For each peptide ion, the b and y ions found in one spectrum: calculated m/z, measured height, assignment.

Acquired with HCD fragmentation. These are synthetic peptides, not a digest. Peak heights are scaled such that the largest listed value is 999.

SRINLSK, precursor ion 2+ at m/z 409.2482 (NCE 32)
147.11	480	y1
234.14	370	y2
236.14	70	b4++
244.14	110	b2
292.68	20	b5++
336.20	40	b6++
347.23	40	y3
357.22	80	b3
461.27	40	y4
471.27	999	b4
574.36	70	y5
584.35	649	b5
671.38	430	b6

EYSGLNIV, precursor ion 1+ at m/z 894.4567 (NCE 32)
118.09	55	y1
231.17	222	y2
293.11	721	b2
345.21	194	y3
380.15	250	b3
437.17	721	b4
550.25	999	b5
664.29	999	b6
777.38	638	b7

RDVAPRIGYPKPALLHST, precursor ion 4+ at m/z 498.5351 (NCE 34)
120.07	30	y1
207.10	50	y2
272.14	30	b2
344.16	120	y3
348.20	40	b6++
369.71	140	y7++
371.20	30	b3
418.58	10	b11+++
433.25	210	b8++
433.76	80	y8++
442.24	20	b4
450.93	50	b12+++
457.24	30	y4
474.61	20	b13+++
512.30	50	b14+++
514.79	999	b9++
549.99	40	b15+++
563.31	30	b10++
563.82	20	y10++
570.32	40	y5
595.68	60	b16+++
627.36	410	b11++
641.36	50	y6
738.41	120	y7
767.95	20	b14++
824.49	10	b15++

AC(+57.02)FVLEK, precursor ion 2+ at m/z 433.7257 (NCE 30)
147.11	260	y1
232.08	440	b2
276.16	320	y2
379.14	80	b3
389.24	490	y3
398.21	190	y6++
478.21	20	b4
488.31	340	y4
635.38	999	y5
795.41	240	y6

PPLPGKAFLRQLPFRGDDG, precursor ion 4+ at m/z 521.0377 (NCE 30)
191.07	27	y2
195.11	27	b2
295.69	54	b6++
308.20	162	b3
331.21	135	b7++
382.17	135	y7++
402.58	54	b11+++
405.25	54	b4
440.27	108	b12+++
462.27	324	b5
519.22	27	y5
540.63	54	y14+++
580.79	27	y10++
590.37	162	b6
591.98	999	y16+++
603.36	108	b11++
629.68	108	y17+++
631.03	54	b17+++
637.34	243	y11++
659.90	108	b12++
662.03	432	y18+++
666.28	81	y6
669.37	189	b18+++
710.87	513	y12++
746.39	729	y13++
763.34	351	y7
838.95	108	y15++
887.47	756	y16++

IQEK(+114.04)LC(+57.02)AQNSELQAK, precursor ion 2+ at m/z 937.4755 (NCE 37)
147.11	220	y1
218.15	500	y2
242.15	999	b2
346.21	350	y3
371.19	400	b3
459.29	549	y4
588.34	170	y5
613.33	180	b4
675.37	280	y6
789.41	450	y7
917.47	160	y8
988.51	529	y9
1148.54	879	y10
1261.62	509	y11